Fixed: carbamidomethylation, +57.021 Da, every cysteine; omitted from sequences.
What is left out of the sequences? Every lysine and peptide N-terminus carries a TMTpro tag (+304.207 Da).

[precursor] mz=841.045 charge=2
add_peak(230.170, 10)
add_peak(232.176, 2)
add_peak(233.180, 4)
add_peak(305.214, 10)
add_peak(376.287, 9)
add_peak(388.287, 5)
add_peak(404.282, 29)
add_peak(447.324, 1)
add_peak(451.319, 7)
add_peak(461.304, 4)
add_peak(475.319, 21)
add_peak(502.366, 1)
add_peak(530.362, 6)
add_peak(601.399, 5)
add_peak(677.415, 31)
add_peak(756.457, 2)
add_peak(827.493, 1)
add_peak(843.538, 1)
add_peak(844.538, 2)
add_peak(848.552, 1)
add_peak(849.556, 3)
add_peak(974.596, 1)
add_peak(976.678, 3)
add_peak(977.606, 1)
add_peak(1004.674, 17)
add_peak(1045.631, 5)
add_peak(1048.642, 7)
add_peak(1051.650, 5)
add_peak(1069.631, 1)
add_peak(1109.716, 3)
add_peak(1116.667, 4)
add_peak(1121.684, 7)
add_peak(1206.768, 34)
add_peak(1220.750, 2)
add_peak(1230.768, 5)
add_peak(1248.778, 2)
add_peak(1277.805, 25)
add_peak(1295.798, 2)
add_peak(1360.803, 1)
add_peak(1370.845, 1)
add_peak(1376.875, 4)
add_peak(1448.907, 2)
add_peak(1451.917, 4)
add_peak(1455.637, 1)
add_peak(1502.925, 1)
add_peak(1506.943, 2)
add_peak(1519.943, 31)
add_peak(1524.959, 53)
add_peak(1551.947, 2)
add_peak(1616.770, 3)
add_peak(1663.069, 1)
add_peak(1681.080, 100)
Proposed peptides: {"VAPKPEK": 0.99}
Formula: C59[13C]21H136N12[15N]6O19
Theoretical neutral mass: 1680.0756 Da
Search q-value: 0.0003
Order not shown by the fragments: P5-E6
Assignments: 305.214 (whole tag), 376.287 (a1), 404.282 (b1), 447.324 (a2), 451.319 (y1), 475.319 (b2), 601.399 (APK internal), 677.415 (y3), 756.457 (PKPE internal), 976.678 (a4), 1004.674 (b4), 1109.716 (y4), 1206.768 (y5), 1230.768 (b6), 1277.805 (y6), 1681.080 (prec)

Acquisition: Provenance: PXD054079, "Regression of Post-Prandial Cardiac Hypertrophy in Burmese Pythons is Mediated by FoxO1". This sample is of Python bivittatus origin. The sample: material: heart ventricle tissue; mixed: pooled feeding timepoints (TMT multiplex). Peptides were produced with trypsin as the protease. Spectra from Q Exactive HF-X. The peak lists were processed by MaxQuant, which moves fragments of known charge to their 1+ m/z.